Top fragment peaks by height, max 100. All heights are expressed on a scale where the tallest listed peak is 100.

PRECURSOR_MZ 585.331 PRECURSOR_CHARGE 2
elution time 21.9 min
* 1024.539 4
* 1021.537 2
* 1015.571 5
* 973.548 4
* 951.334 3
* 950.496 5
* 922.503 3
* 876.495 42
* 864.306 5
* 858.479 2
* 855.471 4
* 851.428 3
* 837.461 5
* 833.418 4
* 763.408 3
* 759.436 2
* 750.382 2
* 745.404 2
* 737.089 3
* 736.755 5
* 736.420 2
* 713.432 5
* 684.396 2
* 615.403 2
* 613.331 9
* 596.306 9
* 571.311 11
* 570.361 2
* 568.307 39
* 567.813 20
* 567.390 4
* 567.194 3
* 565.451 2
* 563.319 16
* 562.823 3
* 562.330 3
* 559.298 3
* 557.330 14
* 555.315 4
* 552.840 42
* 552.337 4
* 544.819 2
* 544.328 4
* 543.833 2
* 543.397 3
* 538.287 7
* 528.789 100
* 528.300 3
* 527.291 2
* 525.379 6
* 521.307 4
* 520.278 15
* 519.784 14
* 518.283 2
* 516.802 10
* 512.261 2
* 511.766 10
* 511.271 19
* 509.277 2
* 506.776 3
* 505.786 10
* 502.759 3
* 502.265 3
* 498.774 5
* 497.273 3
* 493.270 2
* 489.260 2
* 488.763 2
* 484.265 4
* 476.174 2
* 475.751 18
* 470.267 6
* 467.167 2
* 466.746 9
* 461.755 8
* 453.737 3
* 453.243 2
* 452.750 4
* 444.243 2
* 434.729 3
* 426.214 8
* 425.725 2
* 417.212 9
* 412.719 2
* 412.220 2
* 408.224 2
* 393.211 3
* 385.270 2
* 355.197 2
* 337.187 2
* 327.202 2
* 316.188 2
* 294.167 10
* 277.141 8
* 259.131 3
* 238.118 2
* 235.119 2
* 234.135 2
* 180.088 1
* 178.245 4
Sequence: HRYRPGTVAL
Certainty: high
Alternative assignments: none
Bonds covered: 7 of 9
Precursor neutral mass: 1168.647 Da
Order taken from the database: P5-T7
Labelled peaks: 557.33: y6 | 713.43: y7 | 876.50: y8 | 516.80: y9++ | 294.17: b2 | 613.33: b4 | 434.73: b7++ | 484.27: b8++ | 519.78: b9++ | 858.48: y8-H2O | 1015.57: y9-NH3 | 277.14: b2-NH3 | 596.31: b4-NH3 | 750.38: b6-NH3 | 851.43: b7-NH3 | 425.73: b7-H2O++ | 426.21: b7-NH3++ | 950.50: b8-NH3 | 475.75: b8-NH3++ | 1021.54: b9-NH3 | 511.27: b9-NH3++ | 355.20: int PGTV

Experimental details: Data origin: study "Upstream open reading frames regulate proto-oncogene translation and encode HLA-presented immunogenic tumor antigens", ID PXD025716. The sample analysed here came from Homo sapiens. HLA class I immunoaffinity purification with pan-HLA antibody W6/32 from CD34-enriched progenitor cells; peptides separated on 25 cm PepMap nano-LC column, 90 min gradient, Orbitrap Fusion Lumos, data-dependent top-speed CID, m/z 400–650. Sample details: material: CD34-enriched hematopoietic progenitor cells from mobilized blood; clinical group: benign (no hematological malignancy); extract: HLA class I peptides (W6/32 immunoaffinity); method: nano-LC-MS/MS, Orbitrap Fusion Lumos, CID, positive. No digest: the peptides were measured without adding a protease. Fragmentation by CID.